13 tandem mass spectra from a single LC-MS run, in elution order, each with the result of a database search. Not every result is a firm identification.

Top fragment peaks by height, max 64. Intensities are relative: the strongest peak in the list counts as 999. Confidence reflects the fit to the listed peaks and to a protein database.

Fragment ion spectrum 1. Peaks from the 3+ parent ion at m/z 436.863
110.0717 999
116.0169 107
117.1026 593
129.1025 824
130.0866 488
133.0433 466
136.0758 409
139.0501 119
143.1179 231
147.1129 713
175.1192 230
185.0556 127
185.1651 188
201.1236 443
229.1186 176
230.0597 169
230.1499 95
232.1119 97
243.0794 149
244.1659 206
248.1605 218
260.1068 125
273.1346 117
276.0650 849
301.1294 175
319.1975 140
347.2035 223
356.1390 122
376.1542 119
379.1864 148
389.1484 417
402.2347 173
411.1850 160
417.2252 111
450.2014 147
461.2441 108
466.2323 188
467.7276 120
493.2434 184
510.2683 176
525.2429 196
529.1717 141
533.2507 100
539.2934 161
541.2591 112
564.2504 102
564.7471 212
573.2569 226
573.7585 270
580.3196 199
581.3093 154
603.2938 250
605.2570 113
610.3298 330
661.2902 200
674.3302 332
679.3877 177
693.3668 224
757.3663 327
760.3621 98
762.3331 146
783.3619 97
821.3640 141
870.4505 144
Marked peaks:
  147.11 y1+
  248.16 y2+
  319.20 y3+
  466.23 y4+
  603.29 y5+
  674.33 y6+
  821.36 y7+
  411.19 y7++
  467.73 y8++
  525.24 y9++
  605.26 y10++
  260.11 b2+
  129.10 y1-H2O+
  130.09 y1-NH3+
  230.15 y2-H2O+
  402.23 y4-CH4SO+
  539.29 y5-CH4SO+
  610.33 y6-CH4SO+
  757.37 y7-CH4SO+
  379.19 y7-CH4SO++
  870.45 y8-CH4SO+
  493.24 y9-CH4SO++
  573.26 y10-CH4SO++
  232.11 a2+
  356.14 internal-M[Oxidation]AH
  376.15 internal-DLM[Oxidation]
  389.15 internal-C[Carbamidomethyl]DL
  110.07 Imm-H
  133.04 Imm-C(cam)
  573.76 y10-CH4SO++ isotope
First choice: VC[Carbamidomethyl]DLM[Oxidation]AHM[Oxidation]ATK (prob. 99%)

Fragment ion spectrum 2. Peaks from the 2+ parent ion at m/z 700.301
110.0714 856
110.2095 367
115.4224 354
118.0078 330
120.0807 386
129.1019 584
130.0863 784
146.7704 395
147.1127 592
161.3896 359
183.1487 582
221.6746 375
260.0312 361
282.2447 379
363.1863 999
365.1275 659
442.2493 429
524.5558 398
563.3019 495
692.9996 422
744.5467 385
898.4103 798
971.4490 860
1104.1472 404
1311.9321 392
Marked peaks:
  147.11 y1+
  363.19 y3+
  563.30 y5+
  898.41 y8+
  365.13 b3+
  129.10 y1-H2O+
  130.09 y1-NH3+
  110.07 Imm-H
  120.08 Imm-F
First choice: C[Carbamidomethyl]GFHGYDSISEK (prob. 90%)

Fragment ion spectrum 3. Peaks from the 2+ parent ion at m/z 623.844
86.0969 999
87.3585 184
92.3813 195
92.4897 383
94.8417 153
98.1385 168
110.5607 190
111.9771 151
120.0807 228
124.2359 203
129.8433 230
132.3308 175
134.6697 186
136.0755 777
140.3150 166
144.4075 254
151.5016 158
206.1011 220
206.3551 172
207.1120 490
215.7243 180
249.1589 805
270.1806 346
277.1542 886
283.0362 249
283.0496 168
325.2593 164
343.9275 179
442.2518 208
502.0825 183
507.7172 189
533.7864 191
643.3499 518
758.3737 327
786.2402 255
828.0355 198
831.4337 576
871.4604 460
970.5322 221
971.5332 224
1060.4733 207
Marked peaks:
  643.35 y6+
  758.37 y7+
  871.46 y8+
  970.53 y9+
  277.15 b2+
  249.16 a2+
  86.10 Imm-L/I
  136.08 Imm-Y
  971.53 y9+ isotope
First choice: IYVIDVGTNPR (prob. 90%)

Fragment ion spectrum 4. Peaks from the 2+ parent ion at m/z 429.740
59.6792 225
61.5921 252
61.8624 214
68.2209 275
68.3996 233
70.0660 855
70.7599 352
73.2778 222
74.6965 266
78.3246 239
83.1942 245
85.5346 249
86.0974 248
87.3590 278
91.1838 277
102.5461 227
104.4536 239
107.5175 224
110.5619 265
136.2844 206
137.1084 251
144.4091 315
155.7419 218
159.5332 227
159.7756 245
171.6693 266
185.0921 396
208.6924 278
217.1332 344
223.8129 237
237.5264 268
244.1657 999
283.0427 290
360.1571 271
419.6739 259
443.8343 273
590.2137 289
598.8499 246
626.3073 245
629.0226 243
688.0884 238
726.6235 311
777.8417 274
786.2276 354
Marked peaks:
  244.17 y2+
  360.16 b3+
  185.09 a2+
  70.07 Imm-P
  86.10 Imm-L/I
First choice: DPFAALPK (prob. 80%)

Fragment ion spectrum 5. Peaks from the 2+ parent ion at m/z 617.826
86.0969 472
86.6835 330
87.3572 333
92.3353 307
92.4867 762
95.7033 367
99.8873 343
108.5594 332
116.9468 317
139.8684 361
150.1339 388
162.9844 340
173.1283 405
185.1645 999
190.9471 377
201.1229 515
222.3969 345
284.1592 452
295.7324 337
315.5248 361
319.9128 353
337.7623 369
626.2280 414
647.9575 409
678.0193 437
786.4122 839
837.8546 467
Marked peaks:
  786.41 y7+
  201.12 b2+
  284.16 b3-H2O+
  173.13 a2+
  86.10 Imm-L/I
First choice: TVTFPGLTDQR (prob. 60%)

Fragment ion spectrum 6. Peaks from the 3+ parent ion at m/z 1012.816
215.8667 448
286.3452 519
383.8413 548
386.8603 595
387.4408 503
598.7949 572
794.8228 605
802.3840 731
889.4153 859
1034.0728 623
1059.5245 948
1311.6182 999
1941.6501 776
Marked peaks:
  802.38 y7+
  889.42 y8+
  1059.52 y10+
  598.79 y11++
First choice: ETGKPVAANLC[Carbamidomethyl]IGPEGDMHGISPAEC[Carbamidomethyl]AVR (prob. 60%)

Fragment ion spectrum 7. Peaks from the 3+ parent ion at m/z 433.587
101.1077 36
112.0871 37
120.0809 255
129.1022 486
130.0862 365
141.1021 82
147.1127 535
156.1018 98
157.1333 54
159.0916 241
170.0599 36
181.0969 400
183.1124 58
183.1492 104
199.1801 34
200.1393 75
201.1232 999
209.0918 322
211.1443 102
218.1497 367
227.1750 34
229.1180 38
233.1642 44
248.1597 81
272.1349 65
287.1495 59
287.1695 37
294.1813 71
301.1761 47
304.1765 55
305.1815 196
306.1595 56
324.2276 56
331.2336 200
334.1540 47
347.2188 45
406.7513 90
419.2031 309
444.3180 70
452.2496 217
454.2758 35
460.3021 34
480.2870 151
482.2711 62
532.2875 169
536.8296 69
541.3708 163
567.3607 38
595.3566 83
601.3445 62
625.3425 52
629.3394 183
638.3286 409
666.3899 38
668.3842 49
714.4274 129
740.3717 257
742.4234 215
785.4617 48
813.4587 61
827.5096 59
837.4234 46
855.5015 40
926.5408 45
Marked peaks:
  147.11 y1+
  218.15 y2+
  331.23 y3+
  444.32 y4+
  541.37 y5+
  406.75 y7++
  480.29 y8++
  536.83 y9++
  129.10 y1-H2O+
  130.09 y1-NH3+
  200.14 y2-H2O+
  201.12 y2-NH3+
  209.09 b2-H2O+
  625.34 b5-H2O+
  740.37 b6-H2O+
  837.42 b7-H2O+
  183.15 internal-PL-CO
  199.18 internal-LL-CO
  211.14 internal-PL
  227.18 internal-LL
  272.13 internal-RD
  304.18 internal-FR
  324.23 internal-PLL
  419.20 internal-FRD
  482.27 internal-RDPL
  532.29 internal-LFRD
  629.34 internal-PLFRD
  101.11 Imm-K
  112.09 Imm-R-NH3
  120.08 Imm-F
First choice: EPLFRDPLLAK (prob. 99%)

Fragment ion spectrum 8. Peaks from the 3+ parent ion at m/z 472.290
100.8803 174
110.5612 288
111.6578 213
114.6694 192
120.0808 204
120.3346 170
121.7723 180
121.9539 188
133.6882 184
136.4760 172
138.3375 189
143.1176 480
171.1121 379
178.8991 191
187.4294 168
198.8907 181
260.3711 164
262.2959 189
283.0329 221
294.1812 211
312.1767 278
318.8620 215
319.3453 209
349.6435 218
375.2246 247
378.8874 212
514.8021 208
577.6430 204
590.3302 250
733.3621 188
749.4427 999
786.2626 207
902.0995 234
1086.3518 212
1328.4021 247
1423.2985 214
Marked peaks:
  312.18 y2+
  749.44 y6+
  375.22 y6++
  171.11 b2+
  143.12 a2+
First choice: AVAPTILPNILHR (prob. 90%)

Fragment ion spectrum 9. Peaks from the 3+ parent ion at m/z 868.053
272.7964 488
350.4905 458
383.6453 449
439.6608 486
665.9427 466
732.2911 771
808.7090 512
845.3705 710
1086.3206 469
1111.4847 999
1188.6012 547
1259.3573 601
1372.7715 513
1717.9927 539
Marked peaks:
  732.29 y5+
  845.37 y6+
  1111.48 b10+
First choice: [Gln->pyro-Glu]-QPSMDDRANLPYTDAVIHEC[Carbamidomethyl]MR (prob. 60%)

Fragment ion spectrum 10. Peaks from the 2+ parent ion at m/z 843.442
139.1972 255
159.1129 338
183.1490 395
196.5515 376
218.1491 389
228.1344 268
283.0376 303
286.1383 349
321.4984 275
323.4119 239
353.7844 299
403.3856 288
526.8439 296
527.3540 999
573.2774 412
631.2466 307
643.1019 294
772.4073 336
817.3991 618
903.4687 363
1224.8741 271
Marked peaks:
  218.15 y2+
  527.35 y5+
  903.47 y8+
  286.14 b3+
First choice: TPSVGEVLC[Carbamidomethyl]TDPLVAK (prob. 90%)

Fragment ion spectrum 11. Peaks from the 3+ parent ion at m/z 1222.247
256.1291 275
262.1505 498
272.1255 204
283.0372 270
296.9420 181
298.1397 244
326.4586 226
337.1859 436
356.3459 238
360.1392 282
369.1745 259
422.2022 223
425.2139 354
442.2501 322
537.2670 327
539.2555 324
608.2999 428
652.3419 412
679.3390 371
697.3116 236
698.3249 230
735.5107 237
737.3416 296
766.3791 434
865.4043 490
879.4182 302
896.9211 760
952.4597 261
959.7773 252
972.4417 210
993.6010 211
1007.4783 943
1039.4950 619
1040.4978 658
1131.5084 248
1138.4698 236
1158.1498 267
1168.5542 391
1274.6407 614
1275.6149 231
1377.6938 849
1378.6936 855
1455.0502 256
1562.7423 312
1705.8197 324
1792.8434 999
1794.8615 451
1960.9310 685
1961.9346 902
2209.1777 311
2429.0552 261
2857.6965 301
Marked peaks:
  262.15 y2+
  425.21 y3+
  539.26 y4+
  652.34 y5+
  766.38 y6+
  952.46 y7+
  1039.50 y8+
  1377.69 y11+
  1792.84 y15+
  896.92 y15++
  1960.93 y17+
  608.30 b7+
  679.34 b8+
  879.42 b10+
  1007.48 b11+
  1274.64 b14+
  256.13 internal-PAS
  272.13 internal-AEA
  298.14 internal-PAE
  337.19 internal-APAP
  360.14 internal-TEE
  369.17 internal-APAE
  537.27 internal-PAPAEA
  1040.50 y8+ isotope
  1378.69 y11+ isotope
  1961.93 y17+ isotope
First choice: AAPAPAEAAEQPAVTEEAPAPASC[Carbamidomethyl]PLQSWNLNYSR (prob. 90%)

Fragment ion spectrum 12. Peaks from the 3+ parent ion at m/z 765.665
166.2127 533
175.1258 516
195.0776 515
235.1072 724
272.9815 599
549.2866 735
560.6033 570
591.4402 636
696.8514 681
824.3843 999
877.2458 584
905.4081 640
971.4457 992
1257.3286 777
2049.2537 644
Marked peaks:
  549.29 y5+
  824.38 y8+
  971.45 y9+
First choice: EMGITDAFGDTADFSGMSSEVK (prob. 60%)

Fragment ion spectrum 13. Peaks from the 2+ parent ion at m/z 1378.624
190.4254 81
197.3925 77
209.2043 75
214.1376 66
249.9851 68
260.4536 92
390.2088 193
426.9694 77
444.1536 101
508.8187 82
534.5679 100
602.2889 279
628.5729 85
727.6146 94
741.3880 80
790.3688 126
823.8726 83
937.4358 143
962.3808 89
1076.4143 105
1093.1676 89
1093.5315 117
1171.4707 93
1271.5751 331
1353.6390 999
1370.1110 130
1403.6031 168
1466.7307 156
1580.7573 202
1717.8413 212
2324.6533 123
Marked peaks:
  390.21 y3+
  602.29 y5+
  790.37 y7+
  937.44 y8+
  1093.53 y10+
  1353.64 y12+
  1466.73 y13+
  1580.76 y14+
  1717.84 y15+
  1271.58 y22++
  1403.60 b12+
  1370.11 precursor-NH3++
  444.15 internal-DPAC[Carbamidomethyl]
First choice: VDPAC[Carbamidomethyl]DFSFHNLPYGVFSTPDNTR (prob. 90%)

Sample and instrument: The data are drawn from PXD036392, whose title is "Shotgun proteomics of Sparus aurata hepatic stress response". Biological source: Sparus aurata. Label-free shotgun proteomics of gilthead seabream liver to characterise the hepatic stress response. Three separate trials (overcrowding, repeated net handling with air exposure, and hypoxia) each compared a control group with a challenged group in triplicate tanks, with two fish sampled per tank. Sample details: material: liver; trial: net handling; time: 45 days. Enzyme: trypsin. For these measurements the instrument was Q Exactive.